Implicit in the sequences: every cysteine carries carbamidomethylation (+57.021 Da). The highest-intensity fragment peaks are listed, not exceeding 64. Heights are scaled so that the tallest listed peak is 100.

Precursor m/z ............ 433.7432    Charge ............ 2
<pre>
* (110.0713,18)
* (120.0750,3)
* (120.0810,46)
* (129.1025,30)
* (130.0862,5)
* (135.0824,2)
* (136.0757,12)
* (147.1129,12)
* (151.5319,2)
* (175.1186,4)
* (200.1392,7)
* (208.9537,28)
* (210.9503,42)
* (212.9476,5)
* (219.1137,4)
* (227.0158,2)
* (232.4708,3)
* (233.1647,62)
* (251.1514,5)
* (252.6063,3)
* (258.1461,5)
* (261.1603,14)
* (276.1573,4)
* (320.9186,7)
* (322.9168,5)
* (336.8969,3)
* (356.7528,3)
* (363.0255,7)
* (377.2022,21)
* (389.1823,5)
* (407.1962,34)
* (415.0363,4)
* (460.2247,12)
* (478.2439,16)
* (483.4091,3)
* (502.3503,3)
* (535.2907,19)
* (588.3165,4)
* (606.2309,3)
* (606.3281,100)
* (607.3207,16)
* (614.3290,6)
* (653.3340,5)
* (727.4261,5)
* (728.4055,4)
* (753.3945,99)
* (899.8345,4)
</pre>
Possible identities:
1) IFAKMEK	99%
Modifications: none
Molecular formula: C40H67N9O10S
Theoretical neutral mass: 865.4732 Da
Explained intensity: 68%
Backbone bonds with an ion: 6 of 6
Protein match: Osteomodulin (OMD, Q99983)
Residues: 207-213
Organism: Homo sapiens
Measured neutral mass: 865.472 Da
Order taken from the database: none
Peak identities:
<pre>
* (110.0713,18) ?
* (120.0750,3) ?
* (120.0810,46) F immonium
* (129.1025,30) y_1-H2O
* (130.0862,5) y_1-NH3
* (135.0824,2) ?
* (136.0757,12) ?
* (147.1129,12) y_1
* (151.5319,2) ?
* (175.1186,4) ?
* (200.1392,7) AK internal
* (208.9537,28) ?
* (210.9503,42) ?
* (212.9476,5) ?
* (219.1137,4) FA internal
* (227.0158,2) ?
* (232.4708,3) ?
* (233.1647,62) a_2
* (251.1514,5) ?
* (252.6063,3) ?
* (258.1461,5) y_2-H2O
* (261.1603,14) b_2
* (276.1573,4) y_2
* (320.9186,7) ?
* (322.9168,5) ?
* (336.8969,3) ?
* (356.7528,3) ?
* (363.0255,7) ?
* (377.2022,21) y_6^2
* (389.1823,5) y_3-H2O
* (407.1962,34) y_3
* (415.0363,4) ?
* (460.2247,12) AKME internal
* (478.2439,16) ?
* (483.4091,3) ?
* (502.3503,3) ?
* (535.2907,19) y_4
* (588.3165,4) y_5-H2O
* (606.2309,3) ?
* (606.3281,100) y_5
* (607.3207,16) ?
* (614.3290,6) ?
* (653.3340,5) ?
* (727.4261,5) ?
* (728.4055,4) ?
* (753.3945,99) y_6
* (899.8345,4) ?
</pre>

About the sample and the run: Material from Homo sapiens was analysed. Proteolysis was carried out with trypsin. Fragmentation | HCD.